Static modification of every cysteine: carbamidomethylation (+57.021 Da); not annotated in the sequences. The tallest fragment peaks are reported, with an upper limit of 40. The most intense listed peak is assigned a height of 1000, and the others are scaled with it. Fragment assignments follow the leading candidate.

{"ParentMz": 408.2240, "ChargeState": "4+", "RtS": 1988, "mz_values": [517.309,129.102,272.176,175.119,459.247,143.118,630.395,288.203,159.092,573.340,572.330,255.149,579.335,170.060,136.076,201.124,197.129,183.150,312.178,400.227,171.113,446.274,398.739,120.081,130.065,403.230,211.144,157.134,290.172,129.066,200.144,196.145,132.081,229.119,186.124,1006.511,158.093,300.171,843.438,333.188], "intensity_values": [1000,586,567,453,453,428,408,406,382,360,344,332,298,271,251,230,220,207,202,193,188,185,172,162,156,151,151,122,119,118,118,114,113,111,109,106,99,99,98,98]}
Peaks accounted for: 120.081 imm. F | 136.076 imm. Y | 158.093 y1-17 | 175.119 y1 | 201.124 a2 | 229.119 b2 | 312.178 y2 | 459.247 y3 | 572.330 y4 | 1006.511 y8
Putative peptide: VEGKPLYDGVIFHR, probability 0.99
PTMs: none
Formula: C76H116N20O20
Calculated monoisotopic mass: 1628.8675 Da
Precursor error: -0.4 ppm
Explained intensity: 24%
Protein match: Peptidyl-prolyl cis-trans isomerase (MXAN_1176, Q1DD37)
Protein positions: 119-132
Precursor neutral mass: 1628.867 Da
Order taken from the database: V1-E2, G3-L6, Y7-V10
Further peaks fit a co-eluting peptide: WLAISAR, 2+, precursor 408.74. Ions: 300.171 b2 | 333.188 y3 | 446.274 y4 | 517.309 y5 | 630.395 y6

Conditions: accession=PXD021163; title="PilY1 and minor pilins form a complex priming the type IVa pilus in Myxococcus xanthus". Sample source (organism): Myxococcus xanthus DK 1622. Sample details: strain: DK1622 derivative. Protease for the digest: trypsin. Spectra from Q Exactive.